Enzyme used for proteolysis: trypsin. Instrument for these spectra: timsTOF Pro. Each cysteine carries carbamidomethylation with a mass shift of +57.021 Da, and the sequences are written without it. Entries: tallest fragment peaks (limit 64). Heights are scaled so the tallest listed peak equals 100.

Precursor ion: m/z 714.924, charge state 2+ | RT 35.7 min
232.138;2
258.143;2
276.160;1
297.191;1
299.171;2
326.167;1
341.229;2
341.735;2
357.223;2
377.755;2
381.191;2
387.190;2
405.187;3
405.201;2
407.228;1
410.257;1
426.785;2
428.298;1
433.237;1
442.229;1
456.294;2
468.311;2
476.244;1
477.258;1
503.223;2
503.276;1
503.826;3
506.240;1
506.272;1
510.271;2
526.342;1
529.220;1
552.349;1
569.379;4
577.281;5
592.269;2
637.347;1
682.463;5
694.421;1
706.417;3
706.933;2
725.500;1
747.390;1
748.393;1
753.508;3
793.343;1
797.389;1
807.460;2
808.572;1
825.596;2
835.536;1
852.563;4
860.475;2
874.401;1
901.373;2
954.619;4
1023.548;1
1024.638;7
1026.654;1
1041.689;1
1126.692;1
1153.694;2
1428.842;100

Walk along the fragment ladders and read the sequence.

Precursor neutral mass is 1427.833 Da (m/z 714.924, charge state 2+).

From a start of water plus a proton (19.018), the y ions read from the C-terminal end:
y2 276.160: +257.142 = a gap that fits E + K, or R + T (order open)
y3 405.201: +129.041 = E
y4 476.244: +71.043 = A
y5 577.281: +101.037 = T
y7 747.390: +170.109 = a gap that fits A + V, or G + L/I (order open)
y8 860.475: +113.085 = L/I
Last y -> MH+ (whole peptide): 568.37 = a stretch that the mass alone does not identify

From a start of one proton (1.007), the b ions read from the N-terminal end:
b ion 357.223: +356.216 = a stretch that the mass alone does not identify
b ion 456.294: +99.071 = V
b ion 569.379: +113.085 = L/I
b ion 682.463: +113.084 = L/I
b ion 753.508: +71.045 = A
b ion 852.563: +99.055 = V
b ion 1024.638: +172.075 = a gap that fits A + T (order open)
b ion 1153.694: +129.056 = E
Whole peptide (MH+, less water) minus the last b ion: 257.14 = a gap that fits A + W, or E + K, or R + T (order open)

Putting the steps together: [gap 356.216]VLLAVTAE[gap 257.142]. This is not a full sequence. Read L as L or I.

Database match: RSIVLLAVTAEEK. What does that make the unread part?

RSI accounts for the 356.216 gap (calc. 356.217).
EK accounts for the 257.142 gap (calc. 257.138).
Peptide mass: 1427.835 Da (calculated).

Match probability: 0.99
Peak annotations:
y2: 276.160
y3: 405.201
y4: 476.244
y5: 577.281
y7: 747.390
y8: 860.475
b3: 357.223
b4: 456.294
b5: 569.379
b6: 682.463
b6^2: 341.735
b7: 753.508
b8: 852.563
b8^2: 426.785
b10: 1024.638
b11: 1153.694
y2-18: 258.143
y3-18: 387.190
b5-17: 552.349
b8-17: 835.536
b9-18^2: 468.311
b10-18^2: 503.826
a4: 428.298
p-17^2: 706.417
p: 1428.842